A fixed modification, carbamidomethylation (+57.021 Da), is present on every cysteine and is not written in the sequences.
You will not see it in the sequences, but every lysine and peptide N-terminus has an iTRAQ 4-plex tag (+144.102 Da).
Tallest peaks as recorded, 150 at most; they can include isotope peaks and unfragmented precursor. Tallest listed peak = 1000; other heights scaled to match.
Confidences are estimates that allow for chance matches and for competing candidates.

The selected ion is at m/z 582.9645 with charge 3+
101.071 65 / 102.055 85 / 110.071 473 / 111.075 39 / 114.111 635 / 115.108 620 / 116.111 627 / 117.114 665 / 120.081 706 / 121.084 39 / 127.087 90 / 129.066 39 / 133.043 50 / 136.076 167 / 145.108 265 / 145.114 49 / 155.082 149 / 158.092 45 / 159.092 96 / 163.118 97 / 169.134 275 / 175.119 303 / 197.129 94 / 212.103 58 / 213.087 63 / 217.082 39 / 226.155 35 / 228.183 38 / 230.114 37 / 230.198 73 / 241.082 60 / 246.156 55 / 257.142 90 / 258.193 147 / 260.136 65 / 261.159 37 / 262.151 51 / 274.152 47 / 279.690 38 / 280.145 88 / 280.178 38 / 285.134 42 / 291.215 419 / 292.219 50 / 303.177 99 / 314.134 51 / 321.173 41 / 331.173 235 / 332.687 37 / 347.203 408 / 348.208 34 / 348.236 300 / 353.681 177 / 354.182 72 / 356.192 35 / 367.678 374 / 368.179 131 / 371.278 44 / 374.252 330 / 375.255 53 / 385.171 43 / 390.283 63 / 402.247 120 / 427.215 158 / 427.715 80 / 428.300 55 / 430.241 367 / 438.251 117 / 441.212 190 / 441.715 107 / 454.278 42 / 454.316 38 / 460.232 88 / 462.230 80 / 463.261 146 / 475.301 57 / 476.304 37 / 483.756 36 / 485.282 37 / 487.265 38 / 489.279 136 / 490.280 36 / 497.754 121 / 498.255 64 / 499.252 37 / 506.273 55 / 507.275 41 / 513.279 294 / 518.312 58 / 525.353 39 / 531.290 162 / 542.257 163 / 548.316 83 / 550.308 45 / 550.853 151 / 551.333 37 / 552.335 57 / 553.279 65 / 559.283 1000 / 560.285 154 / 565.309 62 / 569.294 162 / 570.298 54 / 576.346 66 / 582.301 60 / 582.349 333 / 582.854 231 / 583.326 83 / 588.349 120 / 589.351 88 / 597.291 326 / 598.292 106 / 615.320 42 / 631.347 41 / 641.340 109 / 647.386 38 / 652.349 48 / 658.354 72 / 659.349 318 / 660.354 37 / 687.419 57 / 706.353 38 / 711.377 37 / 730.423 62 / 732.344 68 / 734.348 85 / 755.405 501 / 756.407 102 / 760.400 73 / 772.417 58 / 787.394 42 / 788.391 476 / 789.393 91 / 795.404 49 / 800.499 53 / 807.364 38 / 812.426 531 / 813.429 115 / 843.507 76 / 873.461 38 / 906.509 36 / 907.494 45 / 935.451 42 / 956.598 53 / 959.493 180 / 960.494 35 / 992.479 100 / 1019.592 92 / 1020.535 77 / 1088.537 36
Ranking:
1. N[Deamidated]AVTQEFGPVPDTAR | confident
Mods: deamidation on N1; Chemical formula: C73[13C]3H119N20[15N]O26; Mass error: +0.6 ppm; Share of listed intensity explained: 56%; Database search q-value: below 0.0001; Source protein: Aconitate hydratase, mitochondrial (Aco2, Q99KI0); Residues: 634-648; Order taken from the database: none
Annotation: 175.119 (y1) | 246.156 (y2) | 347.203 (y3) | 462.230 (y4) | 559.283 (y5) | 280.145 (y5^2) | 658.354 (y6) | 755.405 (y7) | 812.426 (y8) | 959.493 (y9) | 1088.537 (y10) | 260.136 (b1) | 331.173 (b2) | 430.241 (b3) | 531.290 (b4) | 659.349 (b5) | 788.391 (b6) | 935.451 (b7) | 992.479 (b8) | 158.092 (y1-17) | 542.257 (y5-17) | 795.404 (y8-17) | 513.279 (b4-18) | 641.340 (b5-18) | 303.177 (a2) | 402.247 (a3) | 760.400 (a6) | 127.087 (internal GP-28) | 155.082 (internal GP) | 169.134 (internal PV-28) | 197.129 (internal PV) | 212.103 (internal TQ-18) | 213.087 (internal PD) | 217.082 (internal DT) | 230.114 (internal TQ) | 314.134 (internal PDT) | 385.171 (internal PDTA) | 101.071 (Imm-Q) | 102.055 (Imm-E) | 120.081 (Imm-F) | 145.108 (whole tag) | 114.111 (reporter) | 115.108 (reporter) | 116.111 (reporter) | 117.114 (reporter) | 121.084 (Imm-F M+1) | 348.208 (y3 M+1) | 560.285 (y5 M+1) | 660.354 (b5 M+1) | 756.407 (y7 M+1) | 789.393 (b6 M+1) | 813.429 (y8 M+1) | 960.494 (y9 M+1)

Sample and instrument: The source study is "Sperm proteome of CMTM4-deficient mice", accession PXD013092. The sample was taken from Mus musculus. Sample details: material: sperm; itraq mix: Cmtm4 knockout and wild type. The digesting enzyme was trypsin. What were the spectra measured on? Q Exactive.